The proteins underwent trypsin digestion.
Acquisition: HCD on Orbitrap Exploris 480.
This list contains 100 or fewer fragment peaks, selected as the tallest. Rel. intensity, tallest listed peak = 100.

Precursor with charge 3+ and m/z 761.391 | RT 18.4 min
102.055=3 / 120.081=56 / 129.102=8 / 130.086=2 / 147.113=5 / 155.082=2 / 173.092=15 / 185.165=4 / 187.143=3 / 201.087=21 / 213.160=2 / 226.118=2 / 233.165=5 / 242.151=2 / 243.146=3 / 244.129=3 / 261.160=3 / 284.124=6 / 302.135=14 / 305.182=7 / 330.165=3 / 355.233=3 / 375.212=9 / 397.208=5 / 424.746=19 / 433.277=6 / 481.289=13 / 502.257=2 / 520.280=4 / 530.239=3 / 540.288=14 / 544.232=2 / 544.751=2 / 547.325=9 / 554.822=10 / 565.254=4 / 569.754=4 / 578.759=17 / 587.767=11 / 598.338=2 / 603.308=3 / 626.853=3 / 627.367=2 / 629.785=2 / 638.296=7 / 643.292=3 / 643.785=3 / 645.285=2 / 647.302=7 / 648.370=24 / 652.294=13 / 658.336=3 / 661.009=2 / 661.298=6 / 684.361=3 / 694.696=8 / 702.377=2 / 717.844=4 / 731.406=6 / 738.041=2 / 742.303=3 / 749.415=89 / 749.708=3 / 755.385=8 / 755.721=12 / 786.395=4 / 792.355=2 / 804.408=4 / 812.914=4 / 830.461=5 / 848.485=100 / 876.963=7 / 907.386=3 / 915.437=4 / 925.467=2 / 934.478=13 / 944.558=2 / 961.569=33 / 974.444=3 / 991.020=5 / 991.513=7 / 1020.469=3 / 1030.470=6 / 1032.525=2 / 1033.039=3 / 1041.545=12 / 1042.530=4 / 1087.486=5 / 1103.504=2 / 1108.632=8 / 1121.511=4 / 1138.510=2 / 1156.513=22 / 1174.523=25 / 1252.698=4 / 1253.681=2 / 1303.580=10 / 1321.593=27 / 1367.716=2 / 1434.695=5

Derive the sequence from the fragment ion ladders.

For precursor m/z 761.391 and charge 3+: neutral mass 2281.151 Da.

The y ladder begins at 19.018 (water plus a proton) and is read from the C-terminus:
y1 147.113: +128.095 = K
y3 305.182: +158.069 = tentatively A + S, or G + T, order unknown
y4 433.277: +128.095 = K
y5 547.325: +114.048 = N
y6 648.370: +101.045 = T
y7 749.415: +101.045 = T
y8 848.485: +99.070 = V
y9 961.569: +113.084 = L/I
y10 1108.632: +147.063 = F
y12 1252.698: +144.066 = tentatively G + S, order unknown
y13 1367.716: +115.018 = D
MH+ exceeds the last y ion by 914.44, corresponding to a stretch of undetermined residues

b-ion series, N-terminus onward, starting at 1.007 (a proton):
b2 201.087: +200.080 = tentatively A + E, or C + P, order unknown
b3 302.135: +101.048 = T
b5 530.239: +228.104 = tentatively D + L/I, or E + V, or M + P, or N + N, order unknown
b6 658.336: +128.097 = K
b7 786.395: +128.059 = Q
b8 915.437: +129.042 = E
b9 1030.470: +115.033 = D
b10 1087.486: +57.016 = G
b11 1174.523: +87.037 = S
b12 1321.593: +147.070 = F
b13 1434.695: +113.102 = L/I

Combined: <200.080>T<228.104>KQEDGSFLVTTNK<158.069>K. These steps give only the mass of each gap. Leu and Ile weigh the same, so both are written L.

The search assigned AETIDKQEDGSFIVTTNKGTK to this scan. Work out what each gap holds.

200.080 Da is AE, whose residues add up to 200.080.
228.104 Da is ID, whose residues add up to 228.111.
158.069 Da is GT, whose residues add up to 158.069.
Whole peptide: calculated 2281.144 Da, measured 2281.151.

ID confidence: 0.99
What each peak is: 848.485 -> y8, 749.415 -> y7, 120.081 -> immonium F, 961.569 -> y9, 1321.593 -> b12, 1174.523 -> b11, 648.370 -> y6, 1156.513 -> b11-H2O, 201.087 -> b2, 424.746 -> y8++, 578.759 -> b11-H2O++, 173.092 -> a2, 302.135 -> b3, 481.289 -> y9++, 652.294 -> b12-H2O++, 934.478 -> y17++, 1041.545 -> y19++, 755.721 -> prec-NH3+++, 587.767 -> b11++, 554.822 -> y10++, 1303.580 -> b12-H2O, 375.212 -> y7++, 547.325 -> y5, 755.385 -> prec-H2O+++, 694.696 -> y19+++, 129.102 -> y1-H2O, 1108.632 -> y10, 305.182 -> y3, 876.963 -> y16++, 991.513 -> y18++ M+1, 731.406 -> y7-H2O, 661.298 -> b12++, 1030.470 -> b9, 433.277 -> y4, 284.124 -> b3-H2O, 1434.695 -> b13, 830.461 -> y8-H2O, 991.020 -> y18++, 147.113 -> y1, 233.165 -> int. FI-CO, 1087.486 -> b10, 397.208 -> b4-H2O, 786.395 -> b7, 915.437 -> b8, 804.408 -> y15-NH3++, 717.844 -> b13++, 1252.698 -> y12, 812.914 -> y15++, 185.165 -> int. IV-CO, 102.055 -> immonium E, 330.165 -> int. TID, 626.853 -> y12++, 1033.039 -> y19-NH3++, 261.160 -> int. FI, 530.239 -> b5, 658.336 -> b6, 684.361 -> y13++, 244.129 -> int. DK, 243.146 -> int. NK, 925.467 -> y17-H2O++, 213.160 -> int. IV, 661.009 -> y18+++, 1367.716 -> y13, 1032.525 -> y19-H2O++, 130.086 -> y1-NH3, 598.338 -> y11++